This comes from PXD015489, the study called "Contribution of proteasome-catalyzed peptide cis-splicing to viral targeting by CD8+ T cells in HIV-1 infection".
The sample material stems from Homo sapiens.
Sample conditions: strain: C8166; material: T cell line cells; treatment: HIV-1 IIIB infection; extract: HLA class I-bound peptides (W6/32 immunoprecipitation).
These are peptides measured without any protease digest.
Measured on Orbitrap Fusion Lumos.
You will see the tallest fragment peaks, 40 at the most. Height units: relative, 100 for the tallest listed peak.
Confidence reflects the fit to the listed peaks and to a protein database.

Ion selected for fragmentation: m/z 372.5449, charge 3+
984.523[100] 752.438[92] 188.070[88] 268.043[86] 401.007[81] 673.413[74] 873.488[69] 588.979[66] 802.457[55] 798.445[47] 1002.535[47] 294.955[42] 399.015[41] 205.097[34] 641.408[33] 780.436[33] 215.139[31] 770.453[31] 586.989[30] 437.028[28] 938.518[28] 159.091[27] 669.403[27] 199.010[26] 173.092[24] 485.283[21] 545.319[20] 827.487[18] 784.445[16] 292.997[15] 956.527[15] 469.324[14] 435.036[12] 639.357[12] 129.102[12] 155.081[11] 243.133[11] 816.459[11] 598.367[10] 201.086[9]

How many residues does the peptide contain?
Number of residues: 9.

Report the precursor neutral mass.
First m/z − 1.00728, then × 3: 1114.613 Da.

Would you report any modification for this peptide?
None to report.

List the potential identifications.
LEAEKRALW
Reliability: 99%

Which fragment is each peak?
imm(W)	159.09
y1	205.10
a2	215.14
b2	243.13
internal-KRAL	469.32
internal-AEKR	485.28
y4	545.32
y5	673.41
a7	770.45
b7-H2O	780.44
y6-H2O	784.45
b7	798.45
y6	802.46
y7	873.49
y8-H2O	984.52
y8	1002.54

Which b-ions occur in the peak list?
b2 and b7.

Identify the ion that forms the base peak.
m/z 984.523 = y8-H2O; the last 8 residues (EAEKRALW), charge 1+ after loss of water.

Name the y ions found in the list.
y1, y4, y5, y6, y7 and y8.

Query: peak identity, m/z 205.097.
Ion y1 is the peak at m/z 205.097: the last residue (W), charge 1+.